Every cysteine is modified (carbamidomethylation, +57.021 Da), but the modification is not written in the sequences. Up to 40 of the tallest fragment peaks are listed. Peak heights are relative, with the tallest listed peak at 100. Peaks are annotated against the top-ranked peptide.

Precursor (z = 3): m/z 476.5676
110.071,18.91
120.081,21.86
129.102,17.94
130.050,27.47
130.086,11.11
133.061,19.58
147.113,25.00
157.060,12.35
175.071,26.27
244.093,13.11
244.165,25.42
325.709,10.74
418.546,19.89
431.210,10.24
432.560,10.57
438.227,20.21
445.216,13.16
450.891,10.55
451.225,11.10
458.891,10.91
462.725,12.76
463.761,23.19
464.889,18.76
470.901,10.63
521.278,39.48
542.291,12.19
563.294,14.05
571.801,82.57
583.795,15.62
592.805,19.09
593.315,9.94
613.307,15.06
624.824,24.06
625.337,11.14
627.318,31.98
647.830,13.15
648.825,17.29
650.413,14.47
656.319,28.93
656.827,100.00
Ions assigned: 571.801: y9++; 521.278: y8++; 627.318: y10-NH3++; 130.050: a1; 244.165: y2; 147.113: y1; 463.761: y7++; 120.081: imm(F); 110.071: imm(H); 129.102: y1-H2O; 650.413: y5; 563.294: y9-NH3++; 130.086: y1-NH3; 325.709: y5++
Assignment: [Acetyl]-DQTDFEHRIPK - 99%
Modifications: acetylation on the N-terminus | Formula: C62H94N18O21 | Bond coverage: 6 of 10 | Taxon: Homo sapiens | Order not fixed by the main ion series: D1-Q2, F5-E6, H7-I9

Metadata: The sample originates from Homo sapiens. Proteolytic enzyme: trypsin. Fragmentation method: HCD.